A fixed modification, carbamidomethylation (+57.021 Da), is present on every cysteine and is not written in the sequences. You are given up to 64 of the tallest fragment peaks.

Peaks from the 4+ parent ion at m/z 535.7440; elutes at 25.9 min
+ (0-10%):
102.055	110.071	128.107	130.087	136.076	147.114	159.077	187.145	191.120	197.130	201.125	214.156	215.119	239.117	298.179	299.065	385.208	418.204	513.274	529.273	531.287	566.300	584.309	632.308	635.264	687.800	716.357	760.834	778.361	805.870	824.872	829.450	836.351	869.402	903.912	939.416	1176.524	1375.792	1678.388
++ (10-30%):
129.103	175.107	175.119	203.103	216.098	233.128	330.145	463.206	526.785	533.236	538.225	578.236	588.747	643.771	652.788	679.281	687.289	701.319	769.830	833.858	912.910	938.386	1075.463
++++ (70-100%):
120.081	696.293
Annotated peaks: {"imm(H)": 110.071, "imm(F)": 120.081, "SA internal": 159.077, "a2": 175.107, "y1": 175.119, "IS internal": 201.125, "b2": 203.103, "SQ internal": 216.098, "TH internal": 239.117, "b3-18": 298.179, "b4-18": 385.208, "y3": 463.206, "b6-18": 513.274, "b6": 531.287, "y8(2+)": 538.225, "y4": 578.236, "b7-18": 584.309, "y9(2+)": 588.747, "y10-18(2+)": 643.771, "y10(2+)": 652.788, "y5": 679.281, "y11-18(2+)": 687.289, "y11(2+)": 696.293, "y12-18(2+)": 760.834, "y12(2+)": 769.830, "y6": 778.361, "y14(2+)": 833.858, "y7": 938.386}
ID: TTISAGAFSQTHCVTDCQR
Confidence: 0.99
Close rivals: none close
Modifications: only the fixed ones
Elemental formula: C86H138N28O32S2
Calculated monoisotopic mass: 2138.9473 Da
Precursor mass error: -0.2 ppm
Explained intensity: 63%
Bond coverage: 14 of 18

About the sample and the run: The origin of the sample is Homo sapiens. The sample was digested using trypsin. Dissociation method: HCD.